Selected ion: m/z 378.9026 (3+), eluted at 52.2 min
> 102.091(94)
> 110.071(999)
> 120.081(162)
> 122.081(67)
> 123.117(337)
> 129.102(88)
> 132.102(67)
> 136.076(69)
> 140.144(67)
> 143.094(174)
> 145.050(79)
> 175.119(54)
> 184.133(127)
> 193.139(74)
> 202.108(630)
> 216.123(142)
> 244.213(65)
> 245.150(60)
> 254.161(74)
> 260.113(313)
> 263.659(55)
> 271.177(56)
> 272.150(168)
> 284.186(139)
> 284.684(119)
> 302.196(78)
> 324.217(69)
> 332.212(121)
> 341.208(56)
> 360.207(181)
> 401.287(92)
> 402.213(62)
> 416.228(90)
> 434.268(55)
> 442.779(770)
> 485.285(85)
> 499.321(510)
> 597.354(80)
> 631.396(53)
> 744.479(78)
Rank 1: HPRMVILRL [0.98]
PTMs: none; Theoretical neutral mass: 1133.6856 Da; Error: +0.4 ppm; Explained intensity: 28%; Backbone bonds with an ion: 4 of 8; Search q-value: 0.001; From protein: Bcl-2-like protein 11 (BCL2L11, O43521); Residues the ladder does not order: P2-R3, M4-I6, L7-R8
Assigned peaks:
  110.071 immonium H
  132.102 y1
  271.177 y2-NH3
  401.287 y3
  499.321 y8^2
  597.354 internal PRMVI
  744.479 y6

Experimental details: Organism of origin: Homo sapiens. The sample: clinical group: metastatic ovarian cancer; extract: HLA class I immunopeptidome. The workflow contained no protease digestion step. Data were collected with HCD fragmentation on Orbitrap Eclipse.